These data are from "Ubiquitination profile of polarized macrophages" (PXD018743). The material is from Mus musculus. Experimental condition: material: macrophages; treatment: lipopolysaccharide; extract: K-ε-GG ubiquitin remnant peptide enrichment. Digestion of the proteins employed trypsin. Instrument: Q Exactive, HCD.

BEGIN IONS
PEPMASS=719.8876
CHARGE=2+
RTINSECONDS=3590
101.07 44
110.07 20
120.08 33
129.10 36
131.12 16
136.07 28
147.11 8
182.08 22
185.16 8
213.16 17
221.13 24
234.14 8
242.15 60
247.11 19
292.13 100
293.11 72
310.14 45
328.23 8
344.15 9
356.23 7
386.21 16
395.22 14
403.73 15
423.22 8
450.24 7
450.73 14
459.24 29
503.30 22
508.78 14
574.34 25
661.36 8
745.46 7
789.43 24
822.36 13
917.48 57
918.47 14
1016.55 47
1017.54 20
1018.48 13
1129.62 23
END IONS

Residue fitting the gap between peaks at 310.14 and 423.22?
A difference of 113.08 is observed; it matches leucine or isoleucine (L/I), residue mass 113.08.

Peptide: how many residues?
It contains 11 residues.

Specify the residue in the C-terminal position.
Y, that is, tyrosine.

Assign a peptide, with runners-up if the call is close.
K[+114.0429]LFASQQVLQY
Probability: 99%

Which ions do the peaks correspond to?
| m/z | ion |
|---|---|
| 101.07 | imm(Q) |
| 120.08 | imm(F) |
| 136.07 | imm(Y) |
| 182.08 | y1 |
| 185.16 | internal VL-28 |
| 213.16 | internal VL |
| 242.15 | internal LQ |
| 292.13 | y2-18 |
| 293.11 | y2-17 |
| 310.14 | y2 |
| 328.23 | a2 |
| 344.15 | internal SQQ |
| 356.23 | b2 |
| 386.21 | b6-18(2+) |
| 395.22 | b6(2+) |
| 423.22 | y3 |
| 450.24 | b7-18(2+) |
| 450.73 | b7-17(2+) |
| 459.24 | b7(2+) |
| 503.30 | b3 |
| 508.78 | b8(2+) |
| 574.34 | b4 |
| 661.36 | b5 |
| 789.43 | b6 |
| 917.48 | b7 |
| 918.47 | y8-18 |
| 1016.55 | b8 |
| 1129.62 | b9 |

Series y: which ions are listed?
y1, y2 and y3.

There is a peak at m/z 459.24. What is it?
m/z 459.24 corresponds to b7(2+), i.e. the first 7 residues (KLFASQQ), charge 2+.